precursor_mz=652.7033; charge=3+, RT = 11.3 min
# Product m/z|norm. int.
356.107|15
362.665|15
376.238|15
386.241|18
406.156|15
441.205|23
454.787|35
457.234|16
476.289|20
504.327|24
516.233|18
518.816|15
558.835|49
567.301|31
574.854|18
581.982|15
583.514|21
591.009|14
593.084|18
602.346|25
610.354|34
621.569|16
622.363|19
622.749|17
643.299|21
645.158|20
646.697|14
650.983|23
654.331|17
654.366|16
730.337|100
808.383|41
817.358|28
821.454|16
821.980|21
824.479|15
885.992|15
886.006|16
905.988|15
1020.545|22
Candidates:
  SVKAKTAHIVLEDGTKMK [0.60]
Peak identities: 386.241 (b4+), 574.854 (b11++), 646.697 (parent-H2O+++), 808.383 (y7+), 821.454 (y15++), 1020.545 (y9+)

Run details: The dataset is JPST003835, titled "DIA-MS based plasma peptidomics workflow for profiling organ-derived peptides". Sample organism: Mus musculus. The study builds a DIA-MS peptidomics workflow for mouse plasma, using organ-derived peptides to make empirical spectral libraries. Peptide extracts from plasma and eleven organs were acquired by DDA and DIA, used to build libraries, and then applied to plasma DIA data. No digest: the peptides were measured without adding a protease. Mass spectrometer: timsTOF HT.